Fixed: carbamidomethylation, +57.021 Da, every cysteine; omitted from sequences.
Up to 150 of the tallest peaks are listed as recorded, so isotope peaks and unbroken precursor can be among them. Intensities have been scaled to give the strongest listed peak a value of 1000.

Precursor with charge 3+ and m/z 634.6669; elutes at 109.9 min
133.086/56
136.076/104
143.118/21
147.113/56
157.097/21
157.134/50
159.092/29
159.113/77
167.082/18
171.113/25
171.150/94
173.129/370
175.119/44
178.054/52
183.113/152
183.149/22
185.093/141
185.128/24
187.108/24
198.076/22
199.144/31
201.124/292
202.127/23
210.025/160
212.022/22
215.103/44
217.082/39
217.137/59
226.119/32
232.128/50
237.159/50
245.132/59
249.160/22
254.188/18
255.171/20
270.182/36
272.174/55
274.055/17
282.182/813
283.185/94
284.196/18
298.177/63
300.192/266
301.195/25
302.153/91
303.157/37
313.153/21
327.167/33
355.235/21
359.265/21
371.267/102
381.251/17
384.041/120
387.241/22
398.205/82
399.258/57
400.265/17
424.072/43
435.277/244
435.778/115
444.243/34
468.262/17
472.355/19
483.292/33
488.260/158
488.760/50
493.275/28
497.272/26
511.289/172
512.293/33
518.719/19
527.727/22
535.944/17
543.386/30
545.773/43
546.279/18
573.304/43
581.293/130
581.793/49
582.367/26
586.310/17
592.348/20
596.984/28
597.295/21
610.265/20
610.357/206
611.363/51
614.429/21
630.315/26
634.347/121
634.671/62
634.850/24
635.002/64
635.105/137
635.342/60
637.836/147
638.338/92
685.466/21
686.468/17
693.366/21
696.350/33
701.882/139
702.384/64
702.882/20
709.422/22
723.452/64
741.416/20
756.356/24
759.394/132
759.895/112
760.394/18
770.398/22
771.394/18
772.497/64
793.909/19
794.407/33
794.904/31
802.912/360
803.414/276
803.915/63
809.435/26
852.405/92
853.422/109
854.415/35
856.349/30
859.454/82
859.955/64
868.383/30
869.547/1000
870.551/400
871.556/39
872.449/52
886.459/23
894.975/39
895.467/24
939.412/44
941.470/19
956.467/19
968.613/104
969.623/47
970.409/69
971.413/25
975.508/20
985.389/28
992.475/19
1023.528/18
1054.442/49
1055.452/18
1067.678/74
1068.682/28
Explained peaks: imm(Y) (136.076), a(2) (157.097), b(2)-H2O (167.082), y(1) (175.119), b(2) (185.093), a(3) (270.182), y(2) (272.174), b(3) (298.177), int. LSDK (444.243), y(8)²⁺ (488.260), y(8)²⁺ isotope (488.760), y(9)²⁺ (545.773), y(9)²⁺ isotope (546.279), y(15)³⁺ (573.304), b(11)²⁺ (581.293), b(11)²⁺ isotope (581.793), y(16)³⁺ (596.984), parent³⁺ (634.671), parent³⁺ isotope (635.002), parent³⁺ 2nd isotope (635.342), y(11)²⁺ (637.836), y(11)²⁺ isotope (638.338), y(12)-NH3²⁺ (693.366), y(12)²⁺ (701.882), y(12)²⁺ isotope (702.384), y(12)²⁺ 2nd isotope (702.882), b(7) (741.416), y(13)²⁺ (759.394), y(13)²⁺ isotope (759.895), y(13)²⁺ 2nd isotope (760.394), y(14)-H2O²⁺ (793.909), y(14)-H2O²⁺ isotope (794.407), y(14)-H2O²⁺ 2nd isotope (794.904), y(14)²⁺ (802.912), y(14)²⁺ isotope (803.414), y(14)²⁺ 2nd isotope (803.915), y(15)²⁺ (859.454), y(15)²⁺ isotope (859.955), y(16)-NH3²⁺ (886.459), y(16)²⁺ (894.975), y(8) (975.508)
Peptide: (+42.01)-AALSDKLADAYQNARPR (confident)
Calculated monoisotopic mass: 1900.9755 Da
Intensity explained: 27%
Order not fixed by the main ion series: A10-Y11, Q12-R15
Likely interfering peptide: VTVVPSAAALVIK, charge 2, m/z 634.40; its peaks: y(1) (147.113), b(2) (201.124), b(3) (300.192), y(3) (359.265), b(4) (399.258), y(5) (543.386), y(6) (614.429), y(7) (685.466), y(8) (772.497), y(9) (869.547), y(10) (968.613), y(11) (1067.678)

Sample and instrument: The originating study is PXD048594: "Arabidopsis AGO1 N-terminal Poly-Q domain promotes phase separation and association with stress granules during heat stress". This one is from Arabidopsis thaliana. GFP-trap magnetic IP from ground seedlings, on-bead trypsin digestion, nanoLC-MS/MS on Q Exactive Plus with EASY-nanoLC 1000; Mascot and Proline spectral counts. Sample details: material: seedlings, GFP immunoprecipitate. The digest was prepared with trypsin. The instrument was Q Exactive Plus.